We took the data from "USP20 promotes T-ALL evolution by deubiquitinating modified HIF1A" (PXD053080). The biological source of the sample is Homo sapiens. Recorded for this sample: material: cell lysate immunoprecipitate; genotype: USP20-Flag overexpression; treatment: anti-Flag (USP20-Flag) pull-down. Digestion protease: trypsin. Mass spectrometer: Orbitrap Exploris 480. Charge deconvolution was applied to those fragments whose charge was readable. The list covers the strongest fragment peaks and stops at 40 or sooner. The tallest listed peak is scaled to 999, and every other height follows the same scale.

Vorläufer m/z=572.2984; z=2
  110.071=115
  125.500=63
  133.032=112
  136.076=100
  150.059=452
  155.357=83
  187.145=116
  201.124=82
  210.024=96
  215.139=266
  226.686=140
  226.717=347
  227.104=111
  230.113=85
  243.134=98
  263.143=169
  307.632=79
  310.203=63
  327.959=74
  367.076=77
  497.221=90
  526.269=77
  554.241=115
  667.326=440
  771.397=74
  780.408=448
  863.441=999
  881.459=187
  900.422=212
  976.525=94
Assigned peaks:
Imm-H	110.07
y1	150.06
internal IT-CO	187.15
a2	201.12
internal IT	215.14
y2	263.14
b4	497.22
b5	554.24
b6	667.33
b7	780.41
b8-H2O	863.44
b8	881.46
b9-H2O	976.53
Possible peptides: {"DLMHGLITLM": 0.99}
Modifications: none
Calculated monoisotopic mass: 1142.5828 Da
Cleavages seen: 6 of 9
Protein: Cytoskeleton-associated protein 5 (CKAP5, Q14008)
Cleavage: one end was not made by the enzyme